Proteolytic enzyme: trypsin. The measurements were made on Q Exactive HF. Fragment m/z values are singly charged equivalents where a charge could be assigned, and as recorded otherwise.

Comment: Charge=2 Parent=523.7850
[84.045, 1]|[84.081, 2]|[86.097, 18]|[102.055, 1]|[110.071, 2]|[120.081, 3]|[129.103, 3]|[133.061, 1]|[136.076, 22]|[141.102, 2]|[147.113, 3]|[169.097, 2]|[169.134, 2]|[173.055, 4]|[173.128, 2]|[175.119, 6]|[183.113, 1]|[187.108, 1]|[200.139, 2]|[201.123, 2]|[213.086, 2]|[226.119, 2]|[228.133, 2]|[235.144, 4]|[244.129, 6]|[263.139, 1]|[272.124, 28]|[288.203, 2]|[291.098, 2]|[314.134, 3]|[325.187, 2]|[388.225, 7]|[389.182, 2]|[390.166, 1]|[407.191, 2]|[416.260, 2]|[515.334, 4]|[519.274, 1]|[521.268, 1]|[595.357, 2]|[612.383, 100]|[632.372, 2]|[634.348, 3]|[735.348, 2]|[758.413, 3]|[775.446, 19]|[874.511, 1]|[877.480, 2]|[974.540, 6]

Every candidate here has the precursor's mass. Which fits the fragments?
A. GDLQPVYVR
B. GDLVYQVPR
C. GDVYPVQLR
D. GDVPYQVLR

C fits best.

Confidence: 99%
Identified fragments: imm(Q-NH3) at 84.05, imm(L/I) at 86.10, imm(Y) at 136.08, b2 at 173.06, y1 at 175.12, internal VQ-CO at 200.14, internal VQ at 228.13, internal VY-CO at 235.14, a3 at 244.13, internal VY at 263.14, b3 at 272.12, y2 at 288.20, internal PVQ at 325.19, y6 2+ at 388.23, y3 at 416.26, y4 at 515.33, y5-NH3 at 595.36, y5 at 612.38, y6-NH3 at 758.41, y6 at 775.45, y7 at 874.51